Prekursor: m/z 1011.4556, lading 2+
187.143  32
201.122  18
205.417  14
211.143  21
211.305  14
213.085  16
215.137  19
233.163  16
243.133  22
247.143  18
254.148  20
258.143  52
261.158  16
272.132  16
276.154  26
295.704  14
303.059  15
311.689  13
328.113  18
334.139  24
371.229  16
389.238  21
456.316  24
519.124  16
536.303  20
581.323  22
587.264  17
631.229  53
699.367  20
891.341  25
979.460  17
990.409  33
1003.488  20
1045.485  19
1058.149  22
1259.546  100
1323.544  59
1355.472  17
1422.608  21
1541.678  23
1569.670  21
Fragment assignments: 1259.546 is b11-CH4SO+, 1323.544 is b11+, 631.229 is b5+, 258.143 is y2-H2O+, 990.409 is b8+, 276.154 is y2+, 891.341 is b7+, 334.139 is FAD internal, 1422.608 is b12-CH4SO+, 389.238 is y3+, 1569.670 is b13-CH4SO+, 536.303 is y4+, 699.367 is y5+, 979.460 is parent-CH4SO++, 371.229 is y3-H2O+, 272.132 is b2+
Putative IDs:
1. DRDEDLM[+15.9949]VFADYFLEK | 99%
Mass error: -6.0 ppm
From protein: Two component, sigma54 specific, transcriptional regulator, Fis family (Fjoh_0638, A5FM99)
Species: Flavobacterium johnsoniae
Neutral mass: 2020.897 Da

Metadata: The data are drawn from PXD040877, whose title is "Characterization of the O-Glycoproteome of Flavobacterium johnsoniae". The biological material was derived from Flavobacterium johnsoniae UW101. Digest: trypsin. The instrument used was Orbitrap Fusion Lumos.